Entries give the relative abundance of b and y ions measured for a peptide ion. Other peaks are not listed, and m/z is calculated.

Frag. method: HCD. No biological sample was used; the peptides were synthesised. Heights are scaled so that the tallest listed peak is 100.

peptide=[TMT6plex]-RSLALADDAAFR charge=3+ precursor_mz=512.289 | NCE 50
175.119 [100] <y1+>
464.262 [84] <y4+>
237.155 [51] <b2++>
536.303 [47] <b8++>
193.639 [44] <b1++>
478.790 [40] <b7++>
579.289 [33] <y5+>
657.424 [31] <b4+>
329.216 [29] <b4++>
586.387 [26] <b3+>
293.697 [19] <b3++>
385.758 [19] <b5++>
322.187 [18] <y2+>
386.271 [18] <b1+>
393.224 [16] <y3+>
765.353 [16] <y7+>
694.315 [14] <y6+>
421.276 [13] <b6++>
473.303 [13] <b2+>
1071.600 [13] <b8+>
770.509 [9] <b5+>
956.573 [8] <b7+>
878.437 [4] <y8+>
290.148 [3] <y5++>
841.546 [3] <b6+>
571.822 [2] <b9++>
949.474 [2] <y9+>
1149.590 [2] <y11+>

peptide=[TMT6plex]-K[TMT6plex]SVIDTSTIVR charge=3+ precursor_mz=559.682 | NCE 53
175.119 [100] <y1+>
501.323 [82] <b5++>
387.271 [52] <y3+>
337.734 [40] <b2++>
676.399 [24] <y6+>
294.218 [20] <b1++>
274.187 [16] <y2+>
443.810 [12] <b4++>
587.428 [11] <b1+>
488.319 [9] <y4+>
551.847 [9] <b6++>
575.351 [7] <y5+>
674.460 [6] <b2+>
773.529 [4] <b3+>
791.426 [4] <y7+>
1001.640 [4] <b5+>
595.363 [2] <b7++>
886.613 [2] <b4+>
904.510 [2] <y8+>
1090.610 [2] <y10+>

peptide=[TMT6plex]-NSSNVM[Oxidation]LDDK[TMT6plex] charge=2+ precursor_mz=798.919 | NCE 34
376.276 [100] <y1+>
491.303 [62] <y2+>
731.389 [43] <b5+>
344.213 [29] <b1+>
632.320 [28] <b4+>
606.330 [15] <y3+>
719.414 [15] <y4+>
431.245 [14] <b2+>
518.277 [12] <b3+>
1106.535 [9] <b8+>
1221.562 [9] <b9+>
878.424 [6] <b6+>
866.449 [4] <y5+>
965.518 [2] <y6+>
991.508 [2] <b7+>
1253.625 [2] <y9+>

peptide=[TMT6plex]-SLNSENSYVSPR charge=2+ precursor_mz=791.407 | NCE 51
317.202 [100] <b1+>
544.329 [62] <b3+>
175.119 [60] <y1+>
430.286 [45] <b2+>
760.404 [41] <b5+>
272.172 [37] <y2+>
631.361 [36] <b4+>
874.447 [24] <b6+>
359.204 [12] <y3+>
961.479 [7] <b7+>
458.272 [5] <y4+>
708.367 [5] <y6+>
621.336 [3] <y5+>
822.410 [3] <y7+>

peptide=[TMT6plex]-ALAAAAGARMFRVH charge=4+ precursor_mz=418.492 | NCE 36
485.328 [100] <b3+>
414.291 [95] <b2+>
301.207 [59] <b1+>
522.780 [51] <y9++>
558.298 [47] <y10++>
556.366 [43] <b4+>
487.261 [32] <y8++>
156.077 [30] <y1+>
593.817 [18] <y11++>
627.403 [7] <b5+>
255.145 [6] <y2+>
689.355 [6] <y5+>
396.214 [3] <y11+++>
629.335 [3] <y12++>
348.855 [2] <y9+++>
411.246 [2] <y3+>
458.750 [2] <y7++>
472.941 [1] <b12+++>
845.456 [1] <y6+>
916.493 [1] <y7+>